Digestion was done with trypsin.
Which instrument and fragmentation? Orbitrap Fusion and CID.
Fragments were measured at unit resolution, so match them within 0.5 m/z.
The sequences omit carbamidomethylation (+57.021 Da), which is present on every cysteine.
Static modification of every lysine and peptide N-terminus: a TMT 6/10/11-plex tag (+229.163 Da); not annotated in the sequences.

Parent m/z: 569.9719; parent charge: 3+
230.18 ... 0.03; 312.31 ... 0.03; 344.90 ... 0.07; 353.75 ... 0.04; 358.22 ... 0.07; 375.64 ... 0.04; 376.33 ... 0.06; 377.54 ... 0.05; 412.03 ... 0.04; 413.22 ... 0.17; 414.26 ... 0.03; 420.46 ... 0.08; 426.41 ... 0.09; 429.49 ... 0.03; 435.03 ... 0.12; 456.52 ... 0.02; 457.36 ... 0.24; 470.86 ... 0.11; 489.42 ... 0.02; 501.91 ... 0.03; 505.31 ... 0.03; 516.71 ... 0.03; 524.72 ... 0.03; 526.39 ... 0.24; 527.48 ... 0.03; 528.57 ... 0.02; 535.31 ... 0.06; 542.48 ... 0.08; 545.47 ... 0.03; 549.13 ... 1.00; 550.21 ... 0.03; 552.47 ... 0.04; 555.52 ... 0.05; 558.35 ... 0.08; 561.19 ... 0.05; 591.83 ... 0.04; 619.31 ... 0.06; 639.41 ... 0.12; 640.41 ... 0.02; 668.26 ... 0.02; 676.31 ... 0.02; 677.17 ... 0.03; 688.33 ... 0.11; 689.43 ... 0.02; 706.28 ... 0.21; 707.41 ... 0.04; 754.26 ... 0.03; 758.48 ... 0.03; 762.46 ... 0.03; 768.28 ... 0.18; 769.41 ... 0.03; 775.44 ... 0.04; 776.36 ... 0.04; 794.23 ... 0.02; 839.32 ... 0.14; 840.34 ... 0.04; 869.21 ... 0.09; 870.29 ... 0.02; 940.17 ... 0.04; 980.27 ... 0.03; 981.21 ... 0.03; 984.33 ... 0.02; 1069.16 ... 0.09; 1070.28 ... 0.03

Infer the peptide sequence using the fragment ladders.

The 3+ precursor ion, m/z 569.9719, has neutral mass 1706.894 Da.

y series, reading in from the C-terminus, initial value water plus a proton (19.018):
y ion 413.22: +394.20 = an unassigned stretch
y ion 639.41: +226.19 = possibly E + P, or L/I + L/I (order not shown)
y ion 768.28: +128.87 = E
y ion 839.32: +71.04 = A
Gap from the last y ion to MH+: 868.58 = an unassigned stretch

Series: b; read from: N-terminus; start: a proton (1.007):
b ion 358.22: +357.21 = possibly Q, or A + G, after taking off the terminal +229.16 (order not shown)
b ion 505.31: +147.09 = F
b ion 619.31: +114.00 = N
b ion 706.28: +86.97 = S
b ion 869.21: +162.93 = Y

Combined: [gap 357.21]FNSYAE[gap 226.19][gap 394.20]. These steps give only the mass of each gap.

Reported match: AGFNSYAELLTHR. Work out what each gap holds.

357.21 Da is (tmt)-AG, whose residues add up to 357.222.
226.19 Da is LL, whose residues add up to 226.168.
394.20 Da is THR, whose residues add up to 394.208.
The whole peptide comes to 1706.894 Da, against 1706.894 measured.

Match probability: 0.99
Fragment assignments:
526.39,y4+ or b8-H2O++
706.28,b5+
768.28,y6+
413.22,y3+
839.32,y7+
435.03,b6++
639.41,y5+
688.33,b5-H2O+
470.86,b7++
869.21,b6+
426.41,b6-H2O++
358.22,b2+
619.31,b4+
707.41,b5+ isotope
840.34,y7+ isotope
505.31,b3+
501.91,y8++
769.41,y6+ isotope
545.47,y9++
414.26,y3+ isotope
640.41,y5+ isotope
870.29,b6+ isotope
689.43,b5-H2O+ isotope